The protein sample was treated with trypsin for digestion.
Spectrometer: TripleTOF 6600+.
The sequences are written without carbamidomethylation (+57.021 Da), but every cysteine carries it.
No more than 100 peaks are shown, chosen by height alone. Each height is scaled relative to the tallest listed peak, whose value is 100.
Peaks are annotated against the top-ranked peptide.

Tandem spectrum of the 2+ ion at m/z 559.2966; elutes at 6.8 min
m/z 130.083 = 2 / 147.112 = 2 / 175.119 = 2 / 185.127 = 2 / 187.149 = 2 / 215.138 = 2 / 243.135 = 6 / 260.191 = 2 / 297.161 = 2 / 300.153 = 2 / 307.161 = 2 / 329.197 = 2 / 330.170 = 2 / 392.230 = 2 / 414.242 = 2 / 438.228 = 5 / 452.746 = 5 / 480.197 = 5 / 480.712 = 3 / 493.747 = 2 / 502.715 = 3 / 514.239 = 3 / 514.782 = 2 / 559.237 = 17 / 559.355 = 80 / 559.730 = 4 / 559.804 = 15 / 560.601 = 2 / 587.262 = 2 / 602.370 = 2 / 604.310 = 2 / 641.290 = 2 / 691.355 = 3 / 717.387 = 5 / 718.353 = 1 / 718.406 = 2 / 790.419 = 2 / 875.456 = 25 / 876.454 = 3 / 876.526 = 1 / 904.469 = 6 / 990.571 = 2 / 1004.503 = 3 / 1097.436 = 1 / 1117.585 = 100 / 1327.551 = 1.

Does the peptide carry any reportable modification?
None.

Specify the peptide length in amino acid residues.
Peptide length = 10 residues.

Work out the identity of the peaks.
* 175.12 = y1
* 602.37 = y5
* 717.39 = y6
* 875.46 = y8
* 438.23 = y8 2+
* 1004.50 = y9
* 243.14 = b2
* 330.17 = b3
* 587.26 = b6
* 493.75 = y9-H2O 2+
* 215.14 = a2
* 1117.59 = parent
* 876.45 = y8 isotope

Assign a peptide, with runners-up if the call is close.
IESADADKLR (very strong)

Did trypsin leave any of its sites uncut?
1, after K8.

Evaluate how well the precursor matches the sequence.
Calculated m/z 559.2960 implies an error of +1.0 ppm.

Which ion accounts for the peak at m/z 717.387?
Ion: y6. m/z: 717.387. Corresponds to the last 6 residues (DADKLR), charge 1+.